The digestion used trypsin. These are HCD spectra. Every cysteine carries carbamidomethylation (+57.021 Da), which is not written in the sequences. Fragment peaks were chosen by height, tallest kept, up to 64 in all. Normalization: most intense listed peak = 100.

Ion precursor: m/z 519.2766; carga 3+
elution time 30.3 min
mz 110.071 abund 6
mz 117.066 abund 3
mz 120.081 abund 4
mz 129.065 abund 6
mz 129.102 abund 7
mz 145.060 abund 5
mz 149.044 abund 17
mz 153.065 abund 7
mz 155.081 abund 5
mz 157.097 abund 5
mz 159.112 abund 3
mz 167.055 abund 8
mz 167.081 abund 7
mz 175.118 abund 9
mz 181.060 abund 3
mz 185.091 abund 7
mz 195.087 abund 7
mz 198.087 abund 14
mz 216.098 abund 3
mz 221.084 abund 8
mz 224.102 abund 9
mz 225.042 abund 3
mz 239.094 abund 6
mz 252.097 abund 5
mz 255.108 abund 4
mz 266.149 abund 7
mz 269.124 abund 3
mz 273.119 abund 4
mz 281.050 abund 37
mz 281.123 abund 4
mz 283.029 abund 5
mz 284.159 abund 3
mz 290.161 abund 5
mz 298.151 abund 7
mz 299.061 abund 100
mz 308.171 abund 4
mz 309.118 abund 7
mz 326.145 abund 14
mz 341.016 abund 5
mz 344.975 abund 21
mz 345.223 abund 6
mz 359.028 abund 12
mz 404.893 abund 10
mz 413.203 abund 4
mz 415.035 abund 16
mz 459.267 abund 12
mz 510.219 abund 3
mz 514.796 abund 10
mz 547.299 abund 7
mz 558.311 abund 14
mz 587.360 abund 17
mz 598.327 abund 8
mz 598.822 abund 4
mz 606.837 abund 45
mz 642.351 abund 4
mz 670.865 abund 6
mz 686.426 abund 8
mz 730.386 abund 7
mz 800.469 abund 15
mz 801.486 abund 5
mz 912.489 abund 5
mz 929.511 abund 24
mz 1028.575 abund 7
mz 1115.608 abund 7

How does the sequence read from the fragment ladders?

Precursor: m/z 519.2766; charge: 3+; neutral mass: 1554.808 Da.

From a start of water plus a proton (19.018), the y ions read from the C-terminal end:
y1 175.118: +156.100 = R
y3 345.223: +170.105 = maybe A + V, or G + L/I; order not shown
y4 459.267: +114.044 = N
y5 587.360: +128.093 = K
y6 686.426: +99.066 = V
y7 800.469: +114.043 = N
y8 929.511: +129.042 = E
y9 1028.575: +99.064 = V
y10 1115.608: +87.033 = S
From: last y ion; to: whole peptide (MH+); difference: 440.21 = an unread stretch

b series, read from the N-terminus, beginning at a proton (1.007):
b2 145.060: +144.053 = maybe G + S; order not shown
b3 216.098: +71.038 = A
b4 273.119: +57.021 = G

Joining the ladders at b 273.119 and y 1115.608: 168.10 = maybe A + P; order not shown

Result: [144.053 Da]AG[168.10 Da]SVENVKN[170.105 Da]R, incomplete where a mass is shown.

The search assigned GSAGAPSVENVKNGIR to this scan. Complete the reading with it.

- GS: calculated 144.053, observed 144.053
- AP: calculated 168.090, observed 168.10
- GI: calculated 170.106, observed 170.105
Peptide mass: 1554.811 Da (calculated).

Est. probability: 0.99
Peak labels: a2 117.066, b2 145.060, y1 175.118, b3-H2O 198.087, b3 216.098, b4-H2O 255.108, int(PSV-H2O) 266.149, b4 273.119, int(PSV) 284.159, b5-H2O 326.145, y3 345.223, int(PSVE) 413.203, y4 459.267, y9(2+) 514.796, y10(2+) 558.311, y5 587.360, y11-NH3(2+) 598.327, y11(2+) 606.837, y12(2+) 642.351, y13(2+) 670.865, y6 686.426, y7 800.469, y8-NH3 912.489, y8 929.511, y9 1028.575, y10 1115.608